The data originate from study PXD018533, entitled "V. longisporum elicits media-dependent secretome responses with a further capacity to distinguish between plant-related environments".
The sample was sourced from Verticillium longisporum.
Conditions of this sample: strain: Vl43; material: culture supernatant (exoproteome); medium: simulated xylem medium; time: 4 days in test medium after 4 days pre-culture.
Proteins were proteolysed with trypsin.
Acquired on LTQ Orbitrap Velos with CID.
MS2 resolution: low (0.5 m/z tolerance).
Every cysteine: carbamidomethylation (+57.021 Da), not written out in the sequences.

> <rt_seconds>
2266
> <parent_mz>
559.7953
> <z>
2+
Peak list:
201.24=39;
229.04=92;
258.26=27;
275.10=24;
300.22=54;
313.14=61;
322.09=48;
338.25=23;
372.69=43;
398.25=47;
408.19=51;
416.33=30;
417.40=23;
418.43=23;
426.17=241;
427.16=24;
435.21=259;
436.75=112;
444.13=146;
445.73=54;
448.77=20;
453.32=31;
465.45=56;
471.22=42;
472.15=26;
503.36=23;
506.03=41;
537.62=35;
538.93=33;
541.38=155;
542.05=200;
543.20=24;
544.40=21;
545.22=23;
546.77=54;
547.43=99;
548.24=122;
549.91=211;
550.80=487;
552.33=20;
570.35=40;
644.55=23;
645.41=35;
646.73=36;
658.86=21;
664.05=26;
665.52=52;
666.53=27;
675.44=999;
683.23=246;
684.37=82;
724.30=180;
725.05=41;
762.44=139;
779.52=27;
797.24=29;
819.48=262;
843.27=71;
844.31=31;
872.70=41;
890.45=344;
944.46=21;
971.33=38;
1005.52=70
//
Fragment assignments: y5 = 675.44; y5++ = 338.25; y6 +S = 762.44; y7 +G = 819.48; y8 +A = 890.45; y8++ = 445.73; y9 +D = 1005.52; b2 +ID = 229.04; b3 +A = 300.22; b5 +GS = 444.13; b6 +P = 541.38; b9 +IE(me)F = 944.46; y8-H2O++ = 436.75; b5-H2O = 426.17; b8-H2O = 779.52; a2 = 201.24; p-H2O++ = 550.80; b5-H2O M+1 = 427.16
First choice: IDAGSPIE(me)FR (confidence 90%)
Theoretical neutral mass: 1117.5768 Da
Precursor error: -0.6 ppm
Bonds covered: 7 of 9
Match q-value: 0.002
Observed mass: 1117.576 Da